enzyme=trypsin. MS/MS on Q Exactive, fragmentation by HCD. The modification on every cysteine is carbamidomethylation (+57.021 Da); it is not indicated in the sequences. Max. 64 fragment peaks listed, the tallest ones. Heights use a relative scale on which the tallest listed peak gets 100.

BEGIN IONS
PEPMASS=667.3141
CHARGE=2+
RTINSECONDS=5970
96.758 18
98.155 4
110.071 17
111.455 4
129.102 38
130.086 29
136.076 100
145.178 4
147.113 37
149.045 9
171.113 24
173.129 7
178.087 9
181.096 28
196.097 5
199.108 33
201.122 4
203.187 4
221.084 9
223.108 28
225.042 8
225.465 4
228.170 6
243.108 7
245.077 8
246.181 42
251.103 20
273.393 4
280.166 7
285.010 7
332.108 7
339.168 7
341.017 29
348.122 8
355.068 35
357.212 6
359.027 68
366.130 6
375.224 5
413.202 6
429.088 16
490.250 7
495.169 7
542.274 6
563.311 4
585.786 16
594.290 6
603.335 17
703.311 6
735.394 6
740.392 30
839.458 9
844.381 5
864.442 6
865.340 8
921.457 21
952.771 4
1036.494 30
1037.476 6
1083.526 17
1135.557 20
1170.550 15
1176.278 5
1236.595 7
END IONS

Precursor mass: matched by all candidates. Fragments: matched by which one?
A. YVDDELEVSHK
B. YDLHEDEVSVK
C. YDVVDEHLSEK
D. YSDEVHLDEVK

D = YSDEVHLDEVK. Matched b and y ions by option: 3 for A, 4 for B, 3 for C and 15 for D.

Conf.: very high, 99%
Fragment ions: 136.076 imm. Y; 246.181 y2; 129.102 y1-H2O; 147.113 y1; 740.392 y6; 130.086 y1-NH3; 223.108 a2; 251.103 b2; 1083.526 y9; 110.071 imm. H; 603.335 y5; 585.786 y10^2+; 1170.550 y10; 839.458 y7; 245.077 int DE; 348.122 b3-H2O; 332.108 int SDE; 495.169 b4; 490.250 y4; 357.212 y3-H2O; 228.170 y2-H2O; 542.274 y9^2+; 366.130 b3; 375.224 y3; 844.381 b7